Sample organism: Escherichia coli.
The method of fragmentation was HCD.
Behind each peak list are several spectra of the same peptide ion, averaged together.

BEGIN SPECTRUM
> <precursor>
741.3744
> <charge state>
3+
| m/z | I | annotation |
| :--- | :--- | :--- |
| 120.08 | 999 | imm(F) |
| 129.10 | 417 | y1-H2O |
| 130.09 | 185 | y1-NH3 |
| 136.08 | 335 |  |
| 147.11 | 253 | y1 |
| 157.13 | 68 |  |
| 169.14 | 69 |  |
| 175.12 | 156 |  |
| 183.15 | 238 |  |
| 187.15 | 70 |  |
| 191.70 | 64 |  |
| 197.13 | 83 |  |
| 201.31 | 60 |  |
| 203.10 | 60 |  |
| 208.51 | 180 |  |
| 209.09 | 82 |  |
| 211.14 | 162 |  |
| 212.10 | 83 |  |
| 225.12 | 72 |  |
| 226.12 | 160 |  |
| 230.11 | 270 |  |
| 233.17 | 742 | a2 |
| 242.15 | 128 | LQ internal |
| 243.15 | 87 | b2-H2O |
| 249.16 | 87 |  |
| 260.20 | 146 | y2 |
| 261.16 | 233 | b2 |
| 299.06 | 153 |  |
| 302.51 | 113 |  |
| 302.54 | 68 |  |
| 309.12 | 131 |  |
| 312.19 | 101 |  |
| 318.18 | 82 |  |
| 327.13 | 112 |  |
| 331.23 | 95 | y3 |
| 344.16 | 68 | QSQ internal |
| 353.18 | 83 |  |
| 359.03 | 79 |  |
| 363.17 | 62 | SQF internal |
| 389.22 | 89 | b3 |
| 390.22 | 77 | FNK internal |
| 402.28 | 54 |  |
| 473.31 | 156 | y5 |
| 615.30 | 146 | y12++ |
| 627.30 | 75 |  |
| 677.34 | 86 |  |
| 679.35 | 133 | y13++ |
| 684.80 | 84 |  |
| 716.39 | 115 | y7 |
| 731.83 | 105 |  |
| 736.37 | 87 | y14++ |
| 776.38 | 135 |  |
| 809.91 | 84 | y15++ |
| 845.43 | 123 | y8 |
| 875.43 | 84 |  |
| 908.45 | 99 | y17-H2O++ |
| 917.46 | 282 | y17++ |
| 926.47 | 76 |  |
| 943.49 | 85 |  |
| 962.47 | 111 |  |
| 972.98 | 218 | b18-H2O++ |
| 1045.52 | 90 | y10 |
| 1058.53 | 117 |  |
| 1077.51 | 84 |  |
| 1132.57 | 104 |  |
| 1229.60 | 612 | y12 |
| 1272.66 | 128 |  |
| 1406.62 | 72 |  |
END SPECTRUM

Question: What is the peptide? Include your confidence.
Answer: FLQSQFNKPSAEEQDAAALK - 0.99

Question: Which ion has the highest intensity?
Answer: m/z 120.08 = imm(F); the immonium ion of phenylalanine.

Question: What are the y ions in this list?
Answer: y1, y2, y3, y5, y7, y8, y10, y12, y13, y14, y15 and y17.

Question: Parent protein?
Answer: GTP pyrophosphokinase (relA, P0AG20), residues 559 to 578.